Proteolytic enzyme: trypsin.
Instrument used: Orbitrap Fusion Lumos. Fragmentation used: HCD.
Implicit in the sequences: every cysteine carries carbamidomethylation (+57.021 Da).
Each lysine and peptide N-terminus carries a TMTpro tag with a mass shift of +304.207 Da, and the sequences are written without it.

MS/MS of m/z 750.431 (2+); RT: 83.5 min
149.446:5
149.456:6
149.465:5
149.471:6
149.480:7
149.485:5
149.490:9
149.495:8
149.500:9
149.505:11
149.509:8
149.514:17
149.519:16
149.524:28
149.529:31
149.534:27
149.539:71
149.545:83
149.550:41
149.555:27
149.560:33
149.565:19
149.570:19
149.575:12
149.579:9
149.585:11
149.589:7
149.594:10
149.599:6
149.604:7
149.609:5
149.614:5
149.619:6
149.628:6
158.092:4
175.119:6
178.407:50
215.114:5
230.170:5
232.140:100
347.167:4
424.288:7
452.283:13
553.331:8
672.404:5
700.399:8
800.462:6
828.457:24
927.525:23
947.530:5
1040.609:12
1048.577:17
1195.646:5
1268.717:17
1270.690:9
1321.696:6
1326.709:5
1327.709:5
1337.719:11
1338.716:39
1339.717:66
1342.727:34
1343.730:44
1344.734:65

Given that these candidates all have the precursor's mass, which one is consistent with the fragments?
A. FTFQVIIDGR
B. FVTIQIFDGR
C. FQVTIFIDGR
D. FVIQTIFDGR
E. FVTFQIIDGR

The answer is A.

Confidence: confident
Explained peaks: 158.092 (y1-NH3), 175.119 (y1), 215.114 (y2-NH3), 232.140 (y2), 347.167 (y3), 424.288 (a1), 452.283 (b1), 553.331 (b2), 672.404 (y6), 700.399 (b3), 800.462 (y7), 828.457 (b4), 927.525 (b5), 947.530 (y8), 1040.609 (b6), 1048.577 (y9), 1268.717 (b8)